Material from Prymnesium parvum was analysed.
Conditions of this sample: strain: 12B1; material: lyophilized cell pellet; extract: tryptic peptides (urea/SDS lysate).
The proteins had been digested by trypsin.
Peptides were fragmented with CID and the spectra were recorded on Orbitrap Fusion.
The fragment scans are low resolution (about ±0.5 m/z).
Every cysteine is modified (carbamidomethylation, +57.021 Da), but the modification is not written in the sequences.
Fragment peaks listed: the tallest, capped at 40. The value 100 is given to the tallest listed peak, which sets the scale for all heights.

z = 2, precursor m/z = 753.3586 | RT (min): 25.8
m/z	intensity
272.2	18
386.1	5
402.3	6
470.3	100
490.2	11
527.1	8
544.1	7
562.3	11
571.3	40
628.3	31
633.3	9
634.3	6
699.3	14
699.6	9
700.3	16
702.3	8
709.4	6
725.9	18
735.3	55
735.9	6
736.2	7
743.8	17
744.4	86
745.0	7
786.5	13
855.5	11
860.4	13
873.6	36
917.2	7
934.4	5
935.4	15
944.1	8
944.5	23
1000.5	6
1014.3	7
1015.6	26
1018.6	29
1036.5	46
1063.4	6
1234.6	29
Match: SSAASSAASSAGTPTPR (99%)
Mods: none; Calculated mass: 1504.7118 Da; Precursor mass error: -6.1 ppm; Explained intensity: 72%; Bond coverage: 9 of 16; Source protein: Peptidase A1 domain-containing protein (AB1Y20_009992, A0AB34K7M6); Measured neutral mass: 1504.703 Da; Residues whose order the peaks leave open: S1-S6, P14-T15, P16-R17
Interpreted peaks: [(272.2, "y2"), (386.1, "b5-H2O"), (470.3, "y4"), (562.3, "b7"), (571.3, "y5"), (628.3, "y6"), (633.3, "b8"), (699.3, "y7"), (702.3, "b9-H2O"), (744.4, "precursor-H2O 2+"), (786.5, "y8"), (855.5, "y9-H2O"), (860.4, "b11-H2O"), (873.6, "y9"), (935.4, "b12"), (944.5, "y10"), (1015.6, "y11"), (1018.6, "b13-H2O"), (1036.5, "b13"), (1234.6, "b15")]